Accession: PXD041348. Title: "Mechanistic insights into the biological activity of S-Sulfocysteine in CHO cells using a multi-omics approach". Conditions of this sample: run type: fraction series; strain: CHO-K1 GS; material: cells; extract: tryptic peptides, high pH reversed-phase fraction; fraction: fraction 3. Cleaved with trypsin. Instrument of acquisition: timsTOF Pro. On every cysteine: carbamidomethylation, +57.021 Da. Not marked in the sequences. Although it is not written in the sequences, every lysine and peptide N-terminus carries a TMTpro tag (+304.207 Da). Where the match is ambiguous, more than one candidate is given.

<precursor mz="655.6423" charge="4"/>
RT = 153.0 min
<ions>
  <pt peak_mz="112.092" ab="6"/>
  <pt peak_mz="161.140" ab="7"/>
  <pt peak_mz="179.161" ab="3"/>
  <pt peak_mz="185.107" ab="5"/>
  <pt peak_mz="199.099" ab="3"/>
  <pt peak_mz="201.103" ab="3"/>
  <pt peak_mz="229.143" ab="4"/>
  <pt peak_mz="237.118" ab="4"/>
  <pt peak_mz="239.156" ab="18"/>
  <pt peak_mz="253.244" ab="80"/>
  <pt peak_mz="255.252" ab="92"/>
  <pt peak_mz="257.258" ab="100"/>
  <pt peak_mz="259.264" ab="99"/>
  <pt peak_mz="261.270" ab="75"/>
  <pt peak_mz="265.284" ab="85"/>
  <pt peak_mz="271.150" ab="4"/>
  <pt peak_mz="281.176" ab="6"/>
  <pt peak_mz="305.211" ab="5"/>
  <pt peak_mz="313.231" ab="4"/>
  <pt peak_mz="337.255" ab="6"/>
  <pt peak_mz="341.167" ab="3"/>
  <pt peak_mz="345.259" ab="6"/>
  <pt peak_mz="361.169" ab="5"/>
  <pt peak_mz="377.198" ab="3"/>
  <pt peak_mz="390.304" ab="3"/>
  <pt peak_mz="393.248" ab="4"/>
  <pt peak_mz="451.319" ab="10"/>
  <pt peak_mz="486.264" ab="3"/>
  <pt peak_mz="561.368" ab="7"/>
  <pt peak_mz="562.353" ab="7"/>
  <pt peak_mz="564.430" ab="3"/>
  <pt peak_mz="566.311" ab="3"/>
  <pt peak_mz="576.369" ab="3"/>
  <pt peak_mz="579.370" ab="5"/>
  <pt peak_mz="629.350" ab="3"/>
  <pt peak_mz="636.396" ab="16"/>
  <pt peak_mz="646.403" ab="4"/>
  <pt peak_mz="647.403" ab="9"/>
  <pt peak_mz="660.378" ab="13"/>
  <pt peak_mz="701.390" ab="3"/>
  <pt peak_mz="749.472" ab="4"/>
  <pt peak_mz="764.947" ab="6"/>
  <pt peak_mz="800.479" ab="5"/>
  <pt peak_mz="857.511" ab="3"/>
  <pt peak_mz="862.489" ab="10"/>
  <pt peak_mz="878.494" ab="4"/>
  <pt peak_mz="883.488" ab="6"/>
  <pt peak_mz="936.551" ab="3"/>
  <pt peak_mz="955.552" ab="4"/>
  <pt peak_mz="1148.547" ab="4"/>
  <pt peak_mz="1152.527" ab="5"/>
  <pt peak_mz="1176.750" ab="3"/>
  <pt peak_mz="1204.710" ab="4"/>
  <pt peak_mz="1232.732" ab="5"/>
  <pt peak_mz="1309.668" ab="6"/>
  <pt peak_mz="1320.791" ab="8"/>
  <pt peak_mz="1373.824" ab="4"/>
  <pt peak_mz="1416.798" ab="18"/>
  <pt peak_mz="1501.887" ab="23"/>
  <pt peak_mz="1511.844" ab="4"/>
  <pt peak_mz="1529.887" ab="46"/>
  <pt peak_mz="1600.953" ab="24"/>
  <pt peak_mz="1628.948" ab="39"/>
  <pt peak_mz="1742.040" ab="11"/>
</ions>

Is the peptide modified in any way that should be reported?
No.

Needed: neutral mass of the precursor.
The calculation (m/z − 1.00728) × 4 returns 2618.540 Da.

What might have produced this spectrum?
#1 IIDTSLTRDPLVIELGQK	very strong, 99%

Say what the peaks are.
1529.887 → b11
1628.948 → b12
1600.953 → a12
1501.887 → a11
1416.798 → b10
636.396 → y3
660.378 → b9²⁺
1742.040 → b13
451.319 → y1
562.353 → y2-NH3
561.368 → y2-H2O
305.211 → intact tag
579.370 → y2
646.403 → b3
1204.710 → b8
749.472 → y4
390.304 → a1

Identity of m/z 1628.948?
Peak at m/z 1628.948, assigned b12: the first 12 residues (IIDTSLTRDPLV), charge 1+.

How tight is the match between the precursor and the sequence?
theoretical_mz=655.6449; error=-3.9 ppm.

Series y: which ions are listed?
y1, y2, y3 and y4.

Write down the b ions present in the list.
b3, b8, b9, b10, b11, b12 and b13.